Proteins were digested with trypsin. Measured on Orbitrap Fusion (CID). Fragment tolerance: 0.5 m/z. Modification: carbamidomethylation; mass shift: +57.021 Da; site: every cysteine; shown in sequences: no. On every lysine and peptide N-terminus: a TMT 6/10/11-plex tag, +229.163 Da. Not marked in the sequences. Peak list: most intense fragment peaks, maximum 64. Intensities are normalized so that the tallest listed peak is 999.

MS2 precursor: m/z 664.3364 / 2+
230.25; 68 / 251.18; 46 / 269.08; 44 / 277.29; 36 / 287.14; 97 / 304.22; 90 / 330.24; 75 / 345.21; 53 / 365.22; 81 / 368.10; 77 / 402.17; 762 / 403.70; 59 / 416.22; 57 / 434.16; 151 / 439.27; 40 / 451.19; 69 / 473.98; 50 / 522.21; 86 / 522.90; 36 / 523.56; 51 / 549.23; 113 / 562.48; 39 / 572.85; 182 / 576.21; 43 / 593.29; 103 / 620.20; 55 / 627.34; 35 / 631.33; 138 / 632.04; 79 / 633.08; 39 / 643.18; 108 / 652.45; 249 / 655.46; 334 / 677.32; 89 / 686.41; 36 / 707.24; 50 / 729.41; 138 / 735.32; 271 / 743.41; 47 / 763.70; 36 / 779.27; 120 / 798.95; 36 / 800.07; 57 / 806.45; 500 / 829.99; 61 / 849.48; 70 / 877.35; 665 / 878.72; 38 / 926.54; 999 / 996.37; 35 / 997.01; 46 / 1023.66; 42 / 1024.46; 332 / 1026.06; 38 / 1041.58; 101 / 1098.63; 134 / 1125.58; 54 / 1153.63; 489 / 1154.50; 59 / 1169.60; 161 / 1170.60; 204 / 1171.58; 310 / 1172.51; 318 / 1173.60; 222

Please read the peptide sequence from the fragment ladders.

The neutral mass is 1326.658 Da for the 2+ precursor at m/z 664.3364.

y ladder (C-terminus first), start = water + proton (19.018):
y2 304.22: +285.20 = a gap that could be E + R, or V + W
y3 451.19: +146.97 = F
y4 522.21: +71.02 = A
y5 593.29: +71.08 = A
y6 779.27: +185.98 = W
y7 926.54: +147.27 = F
y8 1041.58: +115.04 = D
How far from the last y ion to MH+? 286.09 = G with the terminal +229.16

b series, read from the N-terminus, beginning at a proton (1.007):
b1 287.14: +286.13 = G with the terminal +229.16
b2 402.17: +115.03 = D
b3 549.23: +147.06 = F
b4 735.32: +186.09 = W
b5 806.45: +71.13 = A
b6 877.35: +70.90 = A
b7 1024.46: +147.11 = F
b8 1153.63: +129.17 = E
Delta mass, final b ion to full peptide (MH+ minus water): 156.02 = R

So the match is GDFWAAFER, and its mass works out to 1326.656 Da.

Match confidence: very high
Peak identities: b(1)+ (287.14) | y(2)+ (304.22) | b(2)+ (402.17) | y(3)-NH3+ (434.16) | y(3)+ (451.19) | y(4)+ (522.21) | b(3)+ (549.23) | y(5)-NH3+ (576.21) | y(5)+ (593.29) | prec-H2O++ (655.46) | b(4)+ (735.32) | y(6)+ (779.27) | b(5)+ (806.45) | a(6)+ (849.48) | b(6)+ (877.35) | y(7)+ (926.54) | b(7)+ (1024.46) | y(8)+ (1041.58) | a(8)+ (1125.58) | b(8)+ (1153.63) | b(8)+ M+1 (1154.50)